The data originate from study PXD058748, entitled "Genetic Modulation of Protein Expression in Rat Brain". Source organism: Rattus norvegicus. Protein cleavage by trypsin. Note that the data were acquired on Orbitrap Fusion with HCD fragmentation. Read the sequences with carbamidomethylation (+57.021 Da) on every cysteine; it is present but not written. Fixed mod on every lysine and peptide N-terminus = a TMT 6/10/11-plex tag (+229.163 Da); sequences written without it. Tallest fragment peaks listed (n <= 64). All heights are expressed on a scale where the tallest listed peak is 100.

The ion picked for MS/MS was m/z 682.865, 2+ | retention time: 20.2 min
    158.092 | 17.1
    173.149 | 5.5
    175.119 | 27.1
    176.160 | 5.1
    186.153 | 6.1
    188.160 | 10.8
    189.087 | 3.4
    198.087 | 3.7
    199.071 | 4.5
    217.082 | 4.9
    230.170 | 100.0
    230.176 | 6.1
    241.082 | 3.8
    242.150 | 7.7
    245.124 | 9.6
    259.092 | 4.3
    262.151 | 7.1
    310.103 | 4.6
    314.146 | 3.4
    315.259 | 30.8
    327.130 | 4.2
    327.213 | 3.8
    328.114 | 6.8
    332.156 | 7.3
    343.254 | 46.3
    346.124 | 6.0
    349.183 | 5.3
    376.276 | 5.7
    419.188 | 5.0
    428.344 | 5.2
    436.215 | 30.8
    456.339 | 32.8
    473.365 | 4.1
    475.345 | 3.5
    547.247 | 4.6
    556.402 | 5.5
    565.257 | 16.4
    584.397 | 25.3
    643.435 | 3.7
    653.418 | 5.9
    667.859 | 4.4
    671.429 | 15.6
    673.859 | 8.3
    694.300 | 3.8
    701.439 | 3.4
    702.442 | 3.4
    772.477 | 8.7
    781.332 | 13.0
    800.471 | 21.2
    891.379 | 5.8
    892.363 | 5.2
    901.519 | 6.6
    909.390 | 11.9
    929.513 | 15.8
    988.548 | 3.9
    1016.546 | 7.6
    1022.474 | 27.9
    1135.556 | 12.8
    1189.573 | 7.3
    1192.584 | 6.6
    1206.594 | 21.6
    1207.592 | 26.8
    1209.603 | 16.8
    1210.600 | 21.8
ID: LLQSEESSSR [99%]
PTMs: only the fixed ones | Elemental formula: C53[13C]4H98N15[15N]O22 | Calculated mass: 1363.7146 Da | Share of listed intensity explained: 75% | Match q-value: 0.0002 | Taxon: Rattus norvegicus
Peaks accounted for: 158.092 (y1-NH3); 175.119 (y1); 189.087 (internal SE-CO); 199.071 (internal SE-H2O); 217.082 (internal SE); 230.170 (intact tag); 241.082 (internal EE-H2O); 242.150 (internal LQ); 245.124 (y2-NH3); 259.092 (internal EE); 262.151 (y2); 315.259 (a1); 328.114 (internal SEE-H2O); 332.156 (y3-NH3); 343.254 (b1); 346.124 (internal SEE); 349.183 (y3); 419.188 (y4-NH3); 428.344 (a2); 436.215 (y4); 456.339 (b2); 547.247 (y5-H2O); 556.402 (a3); 565.257 (y5); 584.397 (b3); 643.435 (a4); 653.418 (b4-H2O); 671.429 (b4); 673.859 (prec-H2O^2+); 694.300 (y6); 772.477 (a5); 781.332 (y7); 800.471 (b5); 891.379 (y8-H2O); 892.363 (y8-NH3); 901.519 (a6); 909.390 (y8); 929.513 (b6); 988.548 (a7); 1016.546 (b7); 1022.474 (y9)